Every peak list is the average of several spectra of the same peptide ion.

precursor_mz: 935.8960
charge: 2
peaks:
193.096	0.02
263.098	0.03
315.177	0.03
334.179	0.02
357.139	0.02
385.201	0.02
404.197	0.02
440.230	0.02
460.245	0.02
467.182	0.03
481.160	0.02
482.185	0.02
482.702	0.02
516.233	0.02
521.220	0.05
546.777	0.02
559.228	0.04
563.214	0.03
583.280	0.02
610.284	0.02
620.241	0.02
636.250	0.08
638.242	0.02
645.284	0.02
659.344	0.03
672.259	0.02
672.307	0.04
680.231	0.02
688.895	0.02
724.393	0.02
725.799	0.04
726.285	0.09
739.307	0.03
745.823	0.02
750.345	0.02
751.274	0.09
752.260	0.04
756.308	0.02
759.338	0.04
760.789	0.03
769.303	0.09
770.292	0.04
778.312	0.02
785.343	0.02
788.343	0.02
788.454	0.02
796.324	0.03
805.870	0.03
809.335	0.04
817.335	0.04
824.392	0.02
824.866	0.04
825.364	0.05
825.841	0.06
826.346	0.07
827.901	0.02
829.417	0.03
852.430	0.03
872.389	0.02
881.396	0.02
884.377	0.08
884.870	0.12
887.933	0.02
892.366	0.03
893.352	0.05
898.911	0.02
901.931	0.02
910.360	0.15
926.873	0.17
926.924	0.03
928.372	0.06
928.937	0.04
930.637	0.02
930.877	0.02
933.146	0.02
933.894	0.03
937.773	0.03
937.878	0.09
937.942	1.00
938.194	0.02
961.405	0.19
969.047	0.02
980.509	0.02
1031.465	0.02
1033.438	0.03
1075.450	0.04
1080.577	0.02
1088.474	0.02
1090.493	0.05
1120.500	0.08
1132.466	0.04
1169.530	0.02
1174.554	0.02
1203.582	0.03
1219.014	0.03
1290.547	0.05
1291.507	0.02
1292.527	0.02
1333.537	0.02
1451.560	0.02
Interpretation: GYLSC[+57.0215]GTGNPIDDC[+57.0215]WR
Estimated confidence: 99%
Chemical formula: C78H115N23O27S2
Matched intensity: 34%
Residues the ladder does not order: G1-Y2, P10-I11, C14-R16
Ion assignments:
193.096	a2
334.179	b3
521.220	y3
563.214	b5-H2O
620.241	b6-H2O
636.250	y4
638.242	b6
725.799	y12 2+
739.307	b7
751.274	y5
760.789	y13-NH3 2+
769.303	y13 2+
778.312	b8-H2O
796.324	b8
817.335	y14-NH3 2+
825.841	y14 2+
826.346	y14 2+ isotope
892.366	b9-H2O
893.352	b9-NH3
910.360	b9
926.873	parent-H2O 2+
961.405	y7
1075.450	y8
1120.500	b11
1132.466	y9
1290.547	y11
1333.537	b13-NH3

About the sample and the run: The sample was obtained from Zea mays. Fragmentation | CID.